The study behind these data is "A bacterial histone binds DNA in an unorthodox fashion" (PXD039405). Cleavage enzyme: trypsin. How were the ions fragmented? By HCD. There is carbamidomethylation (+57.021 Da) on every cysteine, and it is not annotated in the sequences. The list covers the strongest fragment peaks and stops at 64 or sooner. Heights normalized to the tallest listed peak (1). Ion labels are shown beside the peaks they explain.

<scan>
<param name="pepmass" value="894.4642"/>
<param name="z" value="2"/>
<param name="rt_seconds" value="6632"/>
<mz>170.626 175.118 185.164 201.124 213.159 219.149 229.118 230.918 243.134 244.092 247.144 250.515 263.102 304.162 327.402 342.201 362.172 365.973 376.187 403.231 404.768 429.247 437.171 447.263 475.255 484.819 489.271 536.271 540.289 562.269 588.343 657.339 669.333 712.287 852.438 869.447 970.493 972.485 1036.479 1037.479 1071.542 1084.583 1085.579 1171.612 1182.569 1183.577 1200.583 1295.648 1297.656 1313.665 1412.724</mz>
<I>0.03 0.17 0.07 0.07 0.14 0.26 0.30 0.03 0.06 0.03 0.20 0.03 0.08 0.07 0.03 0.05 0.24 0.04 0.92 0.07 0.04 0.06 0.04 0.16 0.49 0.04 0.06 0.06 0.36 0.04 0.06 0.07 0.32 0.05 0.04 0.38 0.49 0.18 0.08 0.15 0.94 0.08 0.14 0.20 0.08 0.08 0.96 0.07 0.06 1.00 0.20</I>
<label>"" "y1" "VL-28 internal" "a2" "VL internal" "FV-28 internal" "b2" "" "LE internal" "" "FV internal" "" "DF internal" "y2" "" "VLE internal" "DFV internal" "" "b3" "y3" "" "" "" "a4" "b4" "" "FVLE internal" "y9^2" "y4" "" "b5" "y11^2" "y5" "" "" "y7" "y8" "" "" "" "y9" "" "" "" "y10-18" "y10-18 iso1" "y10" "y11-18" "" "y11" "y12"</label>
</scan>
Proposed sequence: IDFVLETTSIEHVER
Conf.: very high, 99%
Modifications: none
Molecular formula: C79H126N20O27
Theoretical neutral mass: 1786.9101 Da
Backbone bonds with an ion: 12 of 14
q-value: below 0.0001
Precursor neutral mass: 1786.914 Da